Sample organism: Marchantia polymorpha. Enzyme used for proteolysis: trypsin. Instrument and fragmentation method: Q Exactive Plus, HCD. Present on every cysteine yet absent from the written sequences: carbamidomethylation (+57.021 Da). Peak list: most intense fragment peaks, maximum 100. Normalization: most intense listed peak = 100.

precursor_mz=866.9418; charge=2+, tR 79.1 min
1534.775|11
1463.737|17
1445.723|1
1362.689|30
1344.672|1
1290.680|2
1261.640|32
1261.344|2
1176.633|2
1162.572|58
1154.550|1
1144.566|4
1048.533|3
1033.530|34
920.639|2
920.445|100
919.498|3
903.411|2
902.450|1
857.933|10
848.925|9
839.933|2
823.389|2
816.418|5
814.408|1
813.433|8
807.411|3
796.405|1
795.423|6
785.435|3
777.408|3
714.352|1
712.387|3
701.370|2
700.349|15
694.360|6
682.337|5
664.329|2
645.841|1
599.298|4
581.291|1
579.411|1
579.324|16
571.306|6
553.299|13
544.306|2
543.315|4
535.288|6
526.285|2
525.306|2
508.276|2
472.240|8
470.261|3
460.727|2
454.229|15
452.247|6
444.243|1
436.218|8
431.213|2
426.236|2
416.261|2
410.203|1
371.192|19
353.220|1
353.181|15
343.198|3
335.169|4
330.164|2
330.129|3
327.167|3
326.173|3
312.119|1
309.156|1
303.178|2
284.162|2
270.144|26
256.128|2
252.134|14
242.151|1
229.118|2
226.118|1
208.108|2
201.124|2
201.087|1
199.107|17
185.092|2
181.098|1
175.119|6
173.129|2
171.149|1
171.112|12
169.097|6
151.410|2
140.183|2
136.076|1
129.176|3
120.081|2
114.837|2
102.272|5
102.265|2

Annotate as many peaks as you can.
175.119 [y1 +R], 303.178 [y2 +Q], 416.261 [y3 +L], 579.324 [y4 +Y], 823.389 [y6 +ED], 920.445 [y7 +P], 460.727 [y7(2+)], 1033.530 [y8 +L], 1162.572 [y9 +E], 1261.640 [y10 +V], 1362.689 [y11 +T], 1463.737 [y12 +T], 1534.775 [y13 +A], 816.418 [y14(2+) +P], 199.107 [b2 +TP], 270.144 [b3 +A], 371.192 [b4 +T], 472.240 [b5 +T], 571.306 [b6 +V], 700.349 [b7 +E], 813.433 [b8 +L], 1154.550 [b11 +PED], 1144.566 [y9-H2O], 1344.672 [y11-H2O], 1445.723 [y12-H2O], 807.411 [y14-H2O(2+)], 181.098 [b2-H2O], 252.134 [b3-H2O], 353.181 [b4-H2O], 454.229 [b5-H2O], 553.299 [b6-H2O], 682.337 [b7-H2O], 795.423 [b8-H2O], 171.112 [a2], 242.151 [a3], 343.198 [a4], 444.243 [a5], 543.315 [a6], 785.435 [a8], 857.933 [prec-H2O(2+)], 169.097 [internal PA], 173.129 [internal TV-CO], 201.124 [internal TV], 229.118 [internal VE], 330.164 [internal TVE], 431.213 [internal TTVE], 470.261 [internal PATTV], 136.076 [imm. Y]

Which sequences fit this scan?
TPATTVELPEDYLQR (confidence 99%)

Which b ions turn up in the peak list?
b2, b3, b4, b5, b6, b7, b8 and b11.

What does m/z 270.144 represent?
m/z 270.144 is identified as b3, representing the first 3 residues (TPA), charge 1+.

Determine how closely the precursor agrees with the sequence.
Taking 866.9412 as the calculated m/z, the error equals +0.6 ppm.

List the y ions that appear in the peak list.
y1, y2, y3, y4, y6, y7, y8, y9, y10, y11, y12, y13 and y14.